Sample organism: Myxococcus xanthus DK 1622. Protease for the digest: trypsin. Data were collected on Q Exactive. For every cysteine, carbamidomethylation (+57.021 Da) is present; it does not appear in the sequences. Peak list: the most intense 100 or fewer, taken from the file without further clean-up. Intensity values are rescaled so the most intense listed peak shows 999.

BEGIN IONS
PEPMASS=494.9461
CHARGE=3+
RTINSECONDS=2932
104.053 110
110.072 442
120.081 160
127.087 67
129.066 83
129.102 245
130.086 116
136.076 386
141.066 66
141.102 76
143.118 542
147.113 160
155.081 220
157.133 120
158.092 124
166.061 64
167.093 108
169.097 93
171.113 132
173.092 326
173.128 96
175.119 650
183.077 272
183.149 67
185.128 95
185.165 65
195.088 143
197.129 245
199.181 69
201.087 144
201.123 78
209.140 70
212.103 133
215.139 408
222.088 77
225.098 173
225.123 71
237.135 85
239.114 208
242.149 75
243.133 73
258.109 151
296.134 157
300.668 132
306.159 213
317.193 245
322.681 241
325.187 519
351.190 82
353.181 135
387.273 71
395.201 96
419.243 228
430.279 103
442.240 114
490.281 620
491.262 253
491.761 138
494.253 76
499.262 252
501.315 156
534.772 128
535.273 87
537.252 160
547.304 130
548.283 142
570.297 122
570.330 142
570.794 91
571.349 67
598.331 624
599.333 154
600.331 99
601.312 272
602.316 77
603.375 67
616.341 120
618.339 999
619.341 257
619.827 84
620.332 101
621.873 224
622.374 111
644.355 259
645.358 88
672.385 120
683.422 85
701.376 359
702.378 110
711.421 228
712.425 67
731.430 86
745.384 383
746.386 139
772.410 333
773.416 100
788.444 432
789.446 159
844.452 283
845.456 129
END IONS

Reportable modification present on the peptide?
No, there is none to report.

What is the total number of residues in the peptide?
A total of 14 residues.

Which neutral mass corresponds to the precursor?
Taking the proton mass 1.00728 off the m/z and then multiplying by 3 gives 1481.816 Da.

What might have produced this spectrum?
1. RVADGVLAGPCLVR (99%)

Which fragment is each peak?
| m/z | ion |
|---|---|
| 175.119 | y1 |
| 598.331 | b6 |
| 701.376 | y6 |
| 772.410 | y7 |
| 644.355 | y5 |
| 499.262 | b5 |
| 322.681 | y5^2+ |
| 711.421 | b7 |
| 120.081 | b2-NH3^2+ |
| 599.333 | b6 isotope |
| 547.304 | y4 |
| 158.092 | y1-NH3 |
| 570.297 | y11-NH3^2+ |
| 442.240 | b4 |
| 702.378 | y6 isotope |
| 773.416 | y7 isotope |
| 600.331 | b6 2nd isotope |
| 570.794 | y11-NH3^2+ isotope |
| 645.358 | y5 isotope |
| 683.422 | a7 |
| 351.190 | y6^2+ |
| 242.149 | int(LAG) |
| 387.273 | y3 |
| 712.425 | b7 isotope |

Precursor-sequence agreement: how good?
+1.9 ppm, based on a calculated m/z of 494.9452.